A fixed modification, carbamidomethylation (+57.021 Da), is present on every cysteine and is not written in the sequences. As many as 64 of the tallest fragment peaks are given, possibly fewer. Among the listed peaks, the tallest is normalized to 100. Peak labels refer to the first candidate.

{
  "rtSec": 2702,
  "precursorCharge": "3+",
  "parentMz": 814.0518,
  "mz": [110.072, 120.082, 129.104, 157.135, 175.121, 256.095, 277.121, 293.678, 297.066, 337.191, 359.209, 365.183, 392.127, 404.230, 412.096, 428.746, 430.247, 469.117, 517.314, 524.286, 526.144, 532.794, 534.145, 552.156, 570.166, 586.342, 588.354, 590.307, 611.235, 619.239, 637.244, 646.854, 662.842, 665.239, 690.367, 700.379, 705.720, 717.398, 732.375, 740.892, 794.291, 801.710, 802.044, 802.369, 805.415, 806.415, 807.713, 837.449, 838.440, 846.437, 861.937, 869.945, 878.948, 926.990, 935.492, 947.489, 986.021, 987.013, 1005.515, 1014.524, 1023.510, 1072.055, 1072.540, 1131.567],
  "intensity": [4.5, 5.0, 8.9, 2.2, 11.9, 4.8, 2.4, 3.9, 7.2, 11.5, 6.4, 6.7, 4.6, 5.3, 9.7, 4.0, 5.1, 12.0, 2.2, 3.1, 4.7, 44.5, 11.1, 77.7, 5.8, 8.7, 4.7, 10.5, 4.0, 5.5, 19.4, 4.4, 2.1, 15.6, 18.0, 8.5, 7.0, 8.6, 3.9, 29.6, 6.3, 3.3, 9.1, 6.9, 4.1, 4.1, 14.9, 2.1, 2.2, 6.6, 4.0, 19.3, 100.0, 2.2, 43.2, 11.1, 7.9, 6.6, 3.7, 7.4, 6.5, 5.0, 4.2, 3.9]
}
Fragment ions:
- 110.072: immonium H
- 120.082: immonium F
- 175.121: y1
- 277.121: internal-EF
- 293.678: y5²⁺
- 428.746: y8²⁺
- 524.286: y10-NH3²⁺
- 532.794: y10²⁺
- 586.342: y5
- 590.307: y11²⁺
- 646.854: y12²⁺
- 690.367: y13²⁺
- 732.375: y14-NH3²⁺
- 740.892: y14²⁺
- 805.415: y15-H2O²⁺
- 869.945: y16-H2O²⁺
- 878.948: y16²⁺
- 935.492: y17²⁺
- 986.021: y18²⁺
- 1005.515: y19-H2O²⁺
- 1014.524: y19²⁺
- 1131.567: y21-H2O²⁺
Best match: CHDGTIEFTSIDAHNGVAPSRR
Confidence in the match: 0.90
Modifications: only the fixed ones
Error: -0.6 ppm
Cleavages seen: 12 of 21
Species: Homo sapiens
Neutral mass: 2439.134 Da

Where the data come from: The sample originates from Homo sapiens. Proteolysis was carried out with trypsin. Fragmentation type: HCD.